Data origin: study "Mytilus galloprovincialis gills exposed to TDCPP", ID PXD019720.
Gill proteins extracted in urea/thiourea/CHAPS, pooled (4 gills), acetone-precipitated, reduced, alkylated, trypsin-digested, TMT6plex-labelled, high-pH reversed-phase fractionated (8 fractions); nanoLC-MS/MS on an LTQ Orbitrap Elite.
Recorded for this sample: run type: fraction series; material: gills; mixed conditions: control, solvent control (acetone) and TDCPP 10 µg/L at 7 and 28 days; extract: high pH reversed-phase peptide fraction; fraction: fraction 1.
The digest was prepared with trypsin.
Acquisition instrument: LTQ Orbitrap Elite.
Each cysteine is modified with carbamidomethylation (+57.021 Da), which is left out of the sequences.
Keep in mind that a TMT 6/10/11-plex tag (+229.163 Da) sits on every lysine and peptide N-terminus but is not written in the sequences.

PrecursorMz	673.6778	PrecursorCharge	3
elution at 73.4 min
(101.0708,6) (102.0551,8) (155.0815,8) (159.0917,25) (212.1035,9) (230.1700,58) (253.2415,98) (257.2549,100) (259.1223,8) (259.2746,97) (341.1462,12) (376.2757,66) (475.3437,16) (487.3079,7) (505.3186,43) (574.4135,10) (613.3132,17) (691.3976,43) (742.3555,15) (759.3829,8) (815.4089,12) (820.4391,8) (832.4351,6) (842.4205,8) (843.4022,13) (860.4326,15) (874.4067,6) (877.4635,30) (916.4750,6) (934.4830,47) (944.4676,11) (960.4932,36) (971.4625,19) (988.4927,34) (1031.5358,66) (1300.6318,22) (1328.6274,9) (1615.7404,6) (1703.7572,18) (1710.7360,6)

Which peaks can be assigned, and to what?
376.2757 is y1, 505.3186 is y2, 691.3976 is y3, 820.4391 is y4, 877.4635 is y5, 934.4830 is y6, 1031.5358 is y7, 759.3829 is b4, 860.4326 is b5, 988.4927 is b6, 1328.6274 is b10, 487.3079 is y2-H2O, 916.4750 is y6-H2O, 613.3132 is b3-NH3, 742.3555 is b4-NH3, 842.4205 is b5-H2O, 843.4022 is b5-NH3, 971.4625 is b6-NH3, 832.4351 is a5, 960.4932 is a6, 1300.6318 is a10, 155.0815 is int(PG), 212.1035 is int(PGG), 341.1462 is int(PGGE), 101.0708 is imm. Q, 102.0551 is imm. E, 159.0917 is imm. W, 230.1700 is cleaved tag

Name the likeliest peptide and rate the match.
ERDETQPGGEWEK (firm, 99%)